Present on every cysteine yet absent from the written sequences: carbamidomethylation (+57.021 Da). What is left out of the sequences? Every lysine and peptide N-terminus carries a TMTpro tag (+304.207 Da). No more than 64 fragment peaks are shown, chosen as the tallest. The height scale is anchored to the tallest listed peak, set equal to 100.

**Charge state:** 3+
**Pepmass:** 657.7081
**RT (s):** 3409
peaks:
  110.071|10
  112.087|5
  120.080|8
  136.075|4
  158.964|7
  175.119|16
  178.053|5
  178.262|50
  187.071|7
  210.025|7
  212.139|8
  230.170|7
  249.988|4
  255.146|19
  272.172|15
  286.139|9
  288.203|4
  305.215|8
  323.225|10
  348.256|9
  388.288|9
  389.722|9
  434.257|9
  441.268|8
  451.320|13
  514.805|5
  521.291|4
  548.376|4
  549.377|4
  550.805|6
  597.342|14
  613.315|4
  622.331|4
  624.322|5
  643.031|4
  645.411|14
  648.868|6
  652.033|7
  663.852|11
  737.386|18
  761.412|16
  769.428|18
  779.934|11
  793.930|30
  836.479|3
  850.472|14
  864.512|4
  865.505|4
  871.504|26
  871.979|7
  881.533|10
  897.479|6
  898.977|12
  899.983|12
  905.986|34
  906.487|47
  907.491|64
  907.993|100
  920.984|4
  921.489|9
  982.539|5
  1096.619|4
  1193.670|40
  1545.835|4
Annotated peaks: 112.087: imm. R-NH3, 120.080: imm. F, 175.119: y1, 255.146: y2-NH3, 272.172: y2, 305.215: intact tag, 389.722: b4++, 434.257: b1, 521.291: b2, 550.805: b7++, 597.342: y10++, 622.331: b3, 645.411: y5, 652.033: prec-NH3+++, 663.852: b9++, 737.386: b10++, 761.412: b4-NH3, 769.428: y13++, 793.930: b11++, 850.472: b12++, 871.504: y7, 982.539: y8-NH3, 1096.619: y9, 1193.670: y10
What it could be:
1) ESTRPPQPEFLLPR (99%)
Formula: C83[13C]7H144N22[15N]2O25
Theoretical neutral mass: 1970.0910 Da
Mass error: +5.8 ppm
Share of listed intensity explained: 38%
Bonds covered: 11 of 13
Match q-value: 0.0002
Source protein: Caytaxin (Atcay, Q8BHE3)
Taxon: Mus musculus
Precursor neutral mass: 1970.102 Da
Order not shown by the fragments: P6-Q7, P8-E9

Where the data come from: Origin (species): Mus musculus. Conditions of this sample: material: heart. For digestion, trypsin was used. Instrument: Orbitrap Fusion Lumos (fragmentation by HCD).